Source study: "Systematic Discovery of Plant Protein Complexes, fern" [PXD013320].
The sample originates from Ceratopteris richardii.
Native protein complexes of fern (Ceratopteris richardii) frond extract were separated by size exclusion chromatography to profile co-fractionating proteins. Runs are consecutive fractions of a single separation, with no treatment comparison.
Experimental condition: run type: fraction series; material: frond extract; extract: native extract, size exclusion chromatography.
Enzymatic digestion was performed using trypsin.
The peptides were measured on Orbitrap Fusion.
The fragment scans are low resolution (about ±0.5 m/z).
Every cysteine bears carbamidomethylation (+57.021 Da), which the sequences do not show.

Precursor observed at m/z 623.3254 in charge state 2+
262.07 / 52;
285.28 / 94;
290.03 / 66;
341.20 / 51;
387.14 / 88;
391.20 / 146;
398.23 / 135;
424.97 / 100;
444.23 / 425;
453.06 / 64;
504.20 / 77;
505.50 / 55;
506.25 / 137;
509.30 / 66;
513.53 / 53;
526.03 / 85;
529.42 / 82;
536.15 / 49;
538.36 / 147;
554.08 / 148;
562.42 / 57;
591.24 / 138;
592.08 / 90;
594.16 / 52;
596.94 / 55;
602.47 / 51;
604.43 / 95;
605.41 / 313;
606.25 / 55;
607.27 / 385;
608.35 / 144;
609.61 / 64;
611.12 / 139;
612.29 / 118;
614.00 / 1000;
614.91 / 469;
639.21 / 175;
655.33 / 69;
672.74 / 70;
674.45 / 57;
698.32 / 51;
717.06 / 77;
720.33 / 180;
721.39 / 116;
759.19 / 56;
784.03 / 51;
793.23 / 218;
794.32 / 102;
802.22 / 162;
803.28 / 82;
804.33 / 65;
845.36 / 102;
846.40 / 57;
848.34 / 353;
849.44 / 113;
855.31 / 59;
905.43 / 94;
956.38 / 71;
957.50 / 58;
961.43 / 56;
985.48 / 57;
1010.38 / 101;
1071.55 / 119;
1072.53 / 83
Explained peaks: [(262.07, "y2"), (391.20, "y3"), (504.20, "y4"), (591.24, "y5"), (720.33, "y6"), (848.34, "y7"), (424.97, "y7++"), (961.43, "y8"), (538.36, "y9++"), (285.28, "b3"), (398.23, "b4"), (655.33, "b6"), (855.31, "b8"), (1071.55, "b10"), (529.42, "y9-H2O++"), (509.30, "b5-NH3"), (614.00, "prec-H2O++"), (849.44, "y7 isotope"), (1072.53, "b10 isotope")]
Potential peptides:
1. GLNIQESIESR, confident
Mods: none | Chemical formula: C51H88N16O20 | Mass error: +0.1 ppm | Share of listed intensity explained: 37% | Backbone bonds with an ion: 9 of 10 | Protein match: Thioredoxin domain-containing protein (KP509_32G070700, A0A8T2QUI4) | Protein positions: 243-253 | Neutral mass: 1244.636 Da | Order not shown by the fragments: G1-L2